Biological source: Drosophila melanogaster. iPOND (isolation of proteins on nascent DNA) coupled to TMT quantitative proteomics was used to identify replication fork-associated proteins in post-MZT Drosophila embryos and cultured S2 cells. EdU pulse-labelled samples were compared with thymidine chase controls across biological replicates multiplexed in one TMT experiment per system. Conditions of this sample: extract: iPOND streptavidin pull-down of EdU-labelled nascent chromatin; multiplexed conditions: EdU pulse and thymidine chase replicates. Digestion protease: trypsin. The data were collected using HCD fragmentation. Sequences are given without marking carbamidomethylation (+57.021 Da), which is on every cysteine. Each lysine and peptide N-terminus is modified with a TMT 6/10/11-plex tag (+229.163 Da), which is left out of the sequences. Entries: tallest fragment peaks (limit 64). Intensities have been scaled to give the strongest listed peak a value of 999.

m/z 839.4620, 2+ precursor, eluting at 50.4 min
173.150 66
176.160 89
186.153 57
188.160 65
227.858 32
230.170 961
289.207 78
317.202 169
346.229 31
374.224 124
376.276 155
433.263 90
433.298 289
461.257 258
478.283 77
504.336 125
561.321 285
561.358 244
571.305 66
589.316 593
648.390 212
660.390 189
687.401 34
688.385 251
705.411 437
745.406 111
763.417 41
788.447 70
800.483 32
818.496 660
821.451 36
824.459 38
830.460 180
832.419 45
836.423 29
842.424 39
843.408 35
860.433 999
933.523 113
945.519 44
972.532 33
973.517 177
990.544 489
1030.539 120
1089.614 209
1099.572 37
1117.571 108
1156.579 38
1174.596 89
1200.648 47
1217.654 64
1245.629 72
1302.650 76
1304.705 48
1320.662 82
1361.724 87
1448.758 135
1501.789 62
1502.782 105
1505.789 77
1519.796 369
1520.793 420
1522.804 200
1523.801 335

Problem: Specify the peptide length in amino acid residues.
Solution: Number of residues: 14.

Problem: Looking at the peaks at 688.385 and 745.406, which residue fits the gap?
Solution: The peaks are 57.021 apart, matching glycine (G) with residue mass 57.021.

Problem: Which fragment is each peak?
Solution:
| m/z | ion |
|---|---|
| 376.276 | y1 +K |
| 433.298 | y2 +G |
| 504.336 | y3 +A |
| 561.358 | y4 +G |
| 648.390 | y5 +S |
| 705.411 | y6 +G |
| 818.496 | y7 +L |
| 933.523 | y8 +D |
| 990.544 | y9 +G |
| 1089.614 | y10 +V |
| 1304.705 | y12 +SQ |
| 1361.724 | y13 +G |
| 317.202 | b1 +S |
| 374.224 | b2 +G |
| 461.257 | b3 +S |
| 589.316 | b4 +Q |
| 688.385 | b5 +V |
| 745.406 | b6 +G |
| 860.433 | b7 +D |
| 973.517 | b8 +L |
| 1030.539 | b9 +G |
| 1117.571 | b10 +S |
| 1174.596 | b11 +G |
| 1245.629 | b12 +A |
| 1302.650 | b13 +G |
| 687.401 | y6-H2O |
| 800.483 | y7-H2O |
| 972.532 | y9-H2O |
| 1200.648 | y11-NH3 |
| 571.305 | b4-H2O |
| 842.424 | b7-H2O |
| 843.408 | b7-NH3 |
| 1156.579 | b11-H2O |
| 289.207 | a1 |
| 346.229 | a2 |
| 433.263 | a3 |
| 561.321 | a4 |
| 660.390 | a5 |
| 945.519 | a8 |
| 830.460 | parent-H2O 2+ |
| 230.170 | intact tag |

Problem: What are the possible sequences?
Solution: SGSQVGDLGSGAGK
Confidence: 0.99
Lower-ranked matches: none close